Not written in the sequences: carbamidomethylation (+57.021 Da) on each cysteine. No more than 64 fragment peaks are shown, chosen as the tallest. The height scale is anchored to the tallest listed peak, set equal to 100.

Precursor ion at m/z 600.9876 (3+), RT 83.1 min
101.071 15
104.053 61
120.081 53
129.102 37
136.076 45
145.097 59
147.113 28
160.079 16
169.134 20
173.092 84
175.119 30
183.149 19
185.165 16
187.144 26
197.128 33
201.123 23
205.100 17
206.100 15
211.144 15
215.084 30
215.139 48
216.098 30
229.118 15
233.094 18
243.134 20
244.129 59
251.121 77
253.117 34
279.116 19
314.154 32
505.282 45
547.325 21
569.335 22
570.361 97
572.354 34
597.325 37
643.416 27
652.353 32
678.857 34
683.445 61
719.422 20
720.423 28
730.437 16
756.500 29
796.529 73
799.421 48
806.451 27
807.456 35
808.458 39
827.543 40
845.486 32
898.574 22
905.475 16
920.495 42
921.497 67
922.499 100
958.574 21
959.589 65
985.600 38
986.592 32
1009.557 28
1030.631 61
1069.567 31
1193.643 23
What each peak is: {"104.053": "imm. M", "120.081": "imm. F", "136.076": "imm. Y", "175.119": "y1", "205.100": "a2", "215.084": "b2-H2O", "233.094": "b2", "314.154": "b3-H2O", "505.282": "y9^2", "597.325": "y11^2", "652.353": "y6", "678.857": "y12^2", "799.421": "y7", "1009.557": "y9", "1193.643": "y11"}
Shortlist:
1) MTVIYPSPIFGPVHSR | probable, 90%
PTMs: none; Elemental formula: C84H129N21O21S; Calculated monoisotopic mass: 1799.9393 Da; Order not shown by the fragments: M1-T2, V3-I4, P6-S7, P8-I9, G11-S15
Apparently also in the isolation window: TAAYLLPVLNK (2+, m/z 601.86): y1 147.113, b2 173.092, b3 244.129, y5 570.361, y6 683.445, y7 796.529, y8 959.589, y9 1030.631

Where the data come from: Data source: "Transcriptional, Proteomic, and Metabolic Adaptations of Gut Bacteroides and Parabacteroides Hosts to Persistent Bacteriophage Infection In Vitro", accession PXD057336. Peptides were produced with trypsin as the protease. Mass spectrometer: Orbitrap Exploris 480. Fragmentation method: HCD.